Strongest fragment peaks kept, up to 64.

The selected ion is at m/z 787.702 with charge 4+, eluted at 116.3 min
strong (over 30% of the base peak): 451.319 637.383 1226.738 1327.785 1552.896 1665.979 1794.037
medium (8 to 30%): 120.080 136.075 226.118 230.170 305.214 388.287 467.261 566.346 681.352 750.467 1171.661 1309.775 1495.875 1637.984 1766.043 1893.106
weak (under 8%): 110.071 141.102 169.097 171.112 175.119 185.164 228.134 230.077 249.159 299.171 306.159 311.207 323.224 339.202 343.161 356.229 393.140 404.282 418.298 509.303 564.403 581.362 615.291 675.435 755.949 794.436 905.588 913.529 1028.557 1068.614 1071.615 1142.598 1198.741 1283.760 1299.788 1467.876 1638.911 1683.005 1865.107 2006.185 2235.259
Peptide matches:
1. (+304.21)-GFGDLK(+304.21)TPAGLQVLNDYLADK(+304.21) (0.99)
Mods: a TMTpro tag on the N-terminus, a TMTpro tag on K6 and a TMTpro tag on K21 | Cleavages seen: 17 of 20 | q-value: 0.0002
Ion assignments: 1327.785 b7, 1552.896 b10, 1794.037 b12, 1226.738 b6, 451.319 y1, 637.383 y3, 1665.979 b11, 1309.775 b7-18, 566.346 y2, 1495.875 b9, 1893.106 b13, 681.352 b4, 136.075 Imm-Y, 750.467 y4, 305.214 tag ion, 1637.984 a11, 467.261 internal PAGLQ, 120.080 Imm-F, 226.118 internal PAG, 1766.043 a12, 1299.788 a7, 2235.259 b16, 1467.876 a9, 913.529 y5, 228.134 internal QV, 339.202 internal PAGL, 230.077 internal ND, 343.161 internal LND, 794.436 b5, 1198.741 a6, 1028.557 y6, 1142.598 y7, 299.171 internal GLQ, 171.112 internal GL, 169.097 internal PA, 509.303 b2, 2006.185 b14, 141.102 internal PA-28, 393.140 internal NDY, 1865.107 a13

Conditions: The analysed material came from Mus musculus. Peptides were produced with trypsin as the protease. The peptides were measured on Orbitrap Fusion Lumos.